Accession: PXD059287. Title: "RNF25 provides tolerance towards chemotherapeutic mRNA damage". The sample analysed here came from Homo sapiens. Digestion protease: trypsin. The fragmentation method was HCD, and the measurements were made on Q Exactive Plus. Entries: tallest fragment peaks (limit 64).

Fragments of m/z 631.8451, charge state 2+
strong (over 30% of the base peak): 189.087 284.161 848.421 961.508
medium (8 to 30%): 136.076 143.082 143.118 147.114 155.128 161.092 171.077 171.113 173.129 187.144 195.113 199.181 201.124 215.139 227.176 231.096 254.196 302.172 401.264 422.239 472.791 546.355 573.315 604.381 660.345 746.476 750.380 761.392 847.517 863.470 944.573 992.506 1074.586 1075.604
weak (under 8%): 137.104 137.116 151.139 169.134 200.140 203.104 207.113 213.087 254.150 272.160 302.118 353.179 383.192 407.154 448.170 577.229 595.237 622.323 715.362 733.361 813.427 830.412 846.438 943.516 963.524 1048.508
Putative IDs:
1. TSILSTSGDFVK[Label:13C(6)15N(2)] - 90%
PTMs: a heavy SILAC label on K12
Elemental formula: C49[13C]6H91N11[15N]2O20
Mass error: +8.8 ppm
Share of listed intensity explained: 58%
Backbone bonds with an ion: 9 of 11
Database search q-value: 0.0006
From protein: BRCA1-associated RING domain protein 1 (BARD1, Q99728)
Protein positions: 338-349
Stretches of unproven order: T1-S2, G8-D9
What each peak is:
155.128: y1
254.196: y2
401.264: y3
573.315: y5
660.345: y6
761.392: y7
848.421: y8
961.508: y9
1074.586: y10
189.087: b2
302.172: b3
137.116: y1-H2O
830.412: y8-H2O
171.077: b2-H2O
284.161: b3-H2O
161.092: a2
173.129: SI-CO internal
199.181: IL-CO internal
201.124: SI internal
227.176: IL internal
407.154: SGDF internal